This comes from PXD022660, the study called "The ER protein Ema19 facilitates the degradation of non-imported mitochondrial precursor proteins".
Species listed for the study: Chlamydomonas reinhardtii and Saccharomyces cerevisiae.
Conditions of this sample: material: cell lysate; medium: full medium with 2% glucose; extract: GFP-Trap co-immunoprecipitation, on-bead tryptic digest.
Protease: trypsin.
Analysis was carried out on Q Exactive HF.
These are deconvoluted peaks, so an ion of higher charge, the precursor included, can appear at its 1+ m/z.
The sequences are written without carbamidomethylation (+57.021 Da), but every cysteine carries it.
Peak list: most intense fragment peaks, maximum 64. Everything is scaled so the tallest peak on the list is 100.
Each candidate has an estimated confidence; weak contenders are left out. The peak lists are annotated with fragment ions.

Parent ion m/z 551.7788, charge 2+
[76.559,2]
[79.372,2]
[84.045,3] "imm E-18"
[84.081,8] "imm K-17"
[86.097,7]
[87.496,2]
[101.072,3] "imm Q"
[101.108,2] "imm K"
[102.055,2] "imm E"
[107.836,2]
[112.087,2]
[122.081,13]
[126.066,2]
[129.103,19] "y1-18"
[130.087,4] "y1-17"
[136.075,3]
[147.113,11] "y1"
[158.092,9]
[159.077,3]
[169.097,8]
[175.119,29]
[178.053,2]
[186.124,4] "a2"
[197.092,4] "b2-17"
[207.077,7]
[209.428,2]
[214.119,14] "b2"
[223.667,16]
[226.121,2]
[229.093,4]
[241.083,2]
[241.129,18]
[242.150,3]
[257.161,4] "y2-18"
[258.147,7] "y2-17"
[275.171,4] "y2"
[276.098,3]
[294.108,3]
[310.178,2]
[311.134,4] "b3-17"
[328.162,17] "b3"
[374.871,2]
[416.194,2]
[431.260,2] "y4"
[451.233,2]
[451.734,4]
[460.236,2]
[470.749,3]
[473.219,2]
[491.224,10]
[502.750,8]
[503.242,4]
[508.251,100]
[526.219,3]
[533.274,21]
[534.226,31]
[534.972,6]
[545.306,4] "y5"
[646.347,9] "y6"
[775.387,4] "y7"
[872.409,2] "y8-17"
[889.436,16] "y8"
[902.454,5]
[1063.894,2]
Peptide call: VNNETNGVQK
Probability correct: 99%
Other contenders: none
Modified residues: none; Intensity explained: 29%; Neutral mass: 1101.543 Da